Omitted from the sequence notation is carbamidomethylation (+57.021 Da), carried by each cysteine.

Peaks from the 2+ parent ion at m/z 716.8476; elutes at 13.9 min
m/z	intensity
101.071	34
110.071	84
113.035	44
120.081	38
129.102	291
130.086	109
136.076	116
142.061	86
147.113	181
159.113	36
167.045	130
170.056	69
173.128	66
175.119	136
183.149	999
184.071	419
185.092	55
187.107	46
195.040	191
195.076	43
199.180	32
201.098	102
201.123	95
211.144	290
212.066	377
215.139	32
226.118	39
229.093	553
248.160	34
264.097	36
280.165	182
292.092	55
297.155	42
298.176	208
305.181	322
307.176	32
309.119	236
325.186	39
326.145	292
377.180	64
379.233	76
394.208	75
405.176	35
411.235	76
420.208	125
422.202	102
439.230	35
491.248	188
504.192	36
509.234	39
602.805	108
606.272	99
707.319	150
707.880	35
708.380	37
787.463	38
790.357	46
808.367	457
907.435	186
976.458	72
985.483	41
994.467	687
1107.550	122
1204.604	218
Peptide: NNPISVTTDADGTK
Posterior probability: 0.99
Elemental formula: C58H97N17O25
Calculated monoisotopic mass: 1431.6842 Da
Explained intensity: 77%
Backbone bonds with an ion: 12 of 13
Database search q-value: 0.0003
Neutral mass: 1431.681 Da
Residues the ladder does not order: none
Explained peaks: 147.113 = y1 | 248.160 = y2 | 305.181 = y3 | 420.208 = y4 | 491.248 = y5 | 606.272 = y6 | 707.319 = y7 | 808.367 = y8 | 907.435 = y9 | 994.467 = y10 | 1107.550 = y11 | 1204.604 = y12 | 602.805 = y12^2 | 229.093 = b2 | 326.145 = b3 | 439.230 = b4 | 129.102 = y1-18 | 130.086 = y1-17 | 790.357 = y8-18 | 976.458 = y10-18 | 212.066 = b2-17 | 309.119 = b3-17 | 422.202 = b4-17 | 509.234 = b5-17 | 201.098 = a2 | 411.235 = a4 | 159.113 = internal-SV-28 | 173.128 = internal-IS-28 | 183.149 = internal-PI-28 | 187.107 = internal-SV | 201.123 = internal-IS | 211.144 = internal-PI | 280.165 = internal-PIS-18 | 298.176 = internal-PIS | 325.186 = internal-NPI

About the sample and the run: Digestion of the proteins employed trypsin. The measurements used Q Exactive as the mass spectrometer and HCD for fragmentation.